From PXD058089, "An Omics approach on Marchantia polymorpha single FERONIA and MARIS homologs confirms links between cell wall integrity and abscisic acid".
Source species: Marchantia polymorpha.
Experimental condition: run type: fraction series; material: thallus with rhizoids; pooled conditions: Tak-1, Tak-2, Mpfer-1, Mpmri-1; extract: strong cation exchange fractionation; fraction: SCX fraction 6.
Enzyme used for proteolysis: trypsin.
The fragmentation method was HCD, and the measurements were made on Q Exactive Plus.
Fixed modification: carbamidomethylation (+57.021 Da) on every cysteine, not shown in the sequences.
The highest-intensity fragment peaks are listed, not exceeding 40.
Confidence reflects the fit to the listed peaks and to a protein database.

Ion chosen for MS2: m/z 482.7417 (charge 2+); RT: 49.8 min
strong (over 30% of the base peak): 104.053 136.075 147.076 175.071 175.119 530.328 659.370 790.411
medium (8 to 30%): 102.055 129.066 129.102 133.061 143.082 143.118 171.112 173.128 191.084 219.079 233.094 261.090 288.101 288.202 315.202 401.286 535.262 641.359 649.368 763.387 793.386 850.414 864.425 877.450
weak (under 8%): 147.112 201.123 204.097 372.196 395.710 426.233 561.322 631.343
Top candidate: SSMEEIIR
Estimated confidence: 99%
Chemical formula: C39H69N11O15S
Monoisotopic mass: 963.4695 Da
Share of listed intensity explained: 65%
Backbone bonds with an ion: 7 of 7
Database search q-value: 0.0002
Protein match: 3-hydroxyisobutyryl-CoA hydrolase (AXG93_3017s1090, A0A176WGY0)
Position in protein: 266-273
Taxon: Marchantia polymorpha
Fragment ions: 102.055 -> immonium E, 104.053 -> immonium M, 147.076 -> a2, 175.071 -> b2, 175.119 -> y1, 191.084 -> internal SM-CO, 219.079 -> internal SM, 233.094 -> internal ME-CO, 261.090 -> internal ME, 288.101 -> b3-H2O, 288.202 -> y2, 395.710 -> y6 2+, 401.286 -> y3, 530.328 -> y4, 641.359 -> y5-H2O, 659.370 -> y5, 790.411 -> y6, 877.450 -> y7